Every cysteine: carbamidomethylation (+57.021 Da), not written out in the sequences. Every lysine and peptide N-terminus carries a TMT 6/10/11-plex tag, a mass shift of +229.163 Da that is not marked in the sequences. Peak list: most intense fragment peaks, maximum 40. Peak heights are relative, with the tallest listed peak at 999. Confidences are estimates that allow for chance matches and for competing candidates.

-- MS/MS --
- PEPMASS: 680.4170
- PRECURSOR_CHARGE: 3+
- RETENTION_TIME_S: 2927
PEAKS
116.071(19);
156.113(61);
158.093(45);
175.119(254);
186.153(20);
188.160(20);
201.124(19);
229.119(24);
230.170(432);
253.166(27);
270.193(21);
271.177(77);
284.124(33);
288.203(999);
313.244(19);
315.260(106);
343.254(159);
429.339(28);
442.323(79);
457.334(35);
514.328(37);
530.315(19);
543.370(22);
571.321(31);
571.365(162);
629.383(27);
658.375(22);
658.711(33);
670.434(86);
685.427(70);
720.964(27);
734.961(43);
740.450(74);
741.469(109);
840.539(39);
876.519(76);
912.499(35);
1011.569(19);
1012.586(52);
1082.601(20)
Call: IVEVAVGDKVPADIR, leaning, 70%; alternatively IVEVAVGDKVPADLR, doubtful, 25%
Assigned peaks under the best match: 158.093 y1-NH3; 175.119 y1; 201.124 int(VE-CO); 229.119 int(VE); 230.170 tag ion; 270.193 y2-H2O; 271.177 y2-NH3; 284.124 int(PAD); 288.203 y2; 315.260 a1; 343.254 b1; 429.339 int(KV-CO); 442.323 b2; 457.334 int(KV); 514.328 y7^2; 530.315 int(GDK); 543.370 a3; 571.321 y5; 571.365 b3; 629.383 int(VGDK); 670.434 b4; 685.427 b9^2; 734.961 b10^2; 741.469 b5; 840.539 b6; 876.519 b13^2; 1012.586 b8

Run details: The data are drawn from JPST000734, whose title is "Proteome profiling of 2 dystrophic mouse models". Species: Mus musculus. Conditions of this sample: strain: C57BL/6 background; material: tibialis anterior muscle; health: mixed: healthy and Duchenne muscular dystrophy models; time: 16 weeks of age; multiplexed genotypes: wild type, mdx, mdx52 (3 mice each); fraction: IEF fraction 47. Digestion enzyme: trypsin. Fragmentation by HCD; spectra measured on Q Exactive.